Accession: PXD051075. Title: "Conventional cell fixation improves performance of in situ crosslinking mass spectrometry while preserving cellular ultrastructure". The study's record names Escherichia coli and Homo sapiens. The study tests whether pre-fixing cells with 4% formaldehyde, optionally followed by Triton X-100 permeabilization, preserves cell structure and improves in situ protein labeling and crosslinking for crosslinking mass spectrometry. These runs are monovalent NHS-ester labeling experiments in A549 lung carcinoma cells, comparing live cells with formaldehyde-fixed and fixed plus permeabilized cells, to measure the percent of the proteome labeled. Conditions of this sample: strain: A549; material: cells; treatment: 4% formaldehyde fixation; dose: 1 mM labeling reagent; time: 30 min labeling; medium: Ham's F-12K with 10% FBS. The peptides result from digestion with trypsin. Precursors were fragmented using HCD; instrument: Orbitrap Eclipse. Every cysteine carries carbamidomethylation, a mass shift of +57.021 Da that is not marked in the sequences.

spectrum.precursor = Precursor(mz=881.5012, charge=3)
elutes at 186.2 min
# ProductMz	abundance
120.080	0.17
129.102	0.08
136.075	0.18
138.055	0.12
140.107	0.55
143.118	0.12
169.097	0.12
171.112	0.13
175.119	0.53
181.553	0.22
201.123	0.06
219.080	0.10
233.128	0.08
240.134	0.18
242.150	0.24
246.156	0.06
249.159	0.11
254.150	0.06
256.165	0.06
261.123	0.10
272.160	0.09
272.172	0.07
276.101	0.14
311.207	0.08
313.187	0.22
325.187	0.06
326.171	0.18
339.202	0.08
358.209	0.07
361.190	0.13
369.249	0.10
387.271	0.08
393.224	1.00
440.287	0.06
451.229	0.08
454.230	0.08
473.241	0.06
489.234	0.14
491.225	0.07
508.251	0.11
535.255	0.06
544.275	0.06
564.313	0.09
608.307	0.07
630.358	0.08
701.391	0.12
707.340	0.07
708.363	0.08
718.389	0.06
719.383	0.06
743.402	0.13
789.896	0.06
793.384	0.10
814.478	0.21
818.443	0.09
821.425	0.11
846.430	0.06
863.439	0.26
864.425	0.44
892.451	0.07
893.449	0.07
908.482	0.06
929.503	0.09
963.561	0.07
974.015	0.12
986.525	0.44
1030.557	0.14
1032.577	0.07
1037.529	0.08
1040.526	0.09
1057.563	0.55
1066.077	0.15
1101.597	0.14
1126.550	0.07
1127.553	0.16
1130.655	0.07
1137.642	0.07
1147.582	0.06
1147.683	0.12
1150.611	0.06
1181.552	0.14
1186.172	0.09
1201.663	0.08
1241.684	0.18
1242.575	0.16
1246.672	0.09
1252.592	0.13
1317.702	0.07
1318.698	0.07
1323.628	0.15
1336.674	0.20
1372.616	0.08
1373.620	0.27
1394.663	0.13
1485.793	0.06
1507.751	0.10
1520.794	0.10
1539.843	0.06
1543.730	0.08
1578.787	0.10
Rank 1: VATPPPSVLQLNK[+56.0262]K[+56.0262]AGDLANELVR
Match probability: 75%
Not ruled out: another sequence or form (prob. 25%)
Precursor neutral mass: 2641.482 Da
Ion assignments:
| m/z | ion |
|---|---|
| 143.118 | a2 |
| 171.112 | b2 |
| 175.119 | y1 |
| 254.150 | b3-H2O |
| 272.160 | b3 |
| 313.187 | int K[+56.0262]AG |
| 387.271 | y3 |
| 440.287 | int K[+56.0262]K[+56.0262]A |
| 630.358 | y5 |
| 701.391 | y6 |
| 814.478 | y7 |
| 929.503 | y8 |
| 986.525 | y9 |
| 1040.526 | y10-NH3 |
| 1057.563 | y10 |
| 1137.642 | y20^2 |
| 1186.172 | y21^2 |
| 1241.684 | y11 |
| 1539.843 | y13 |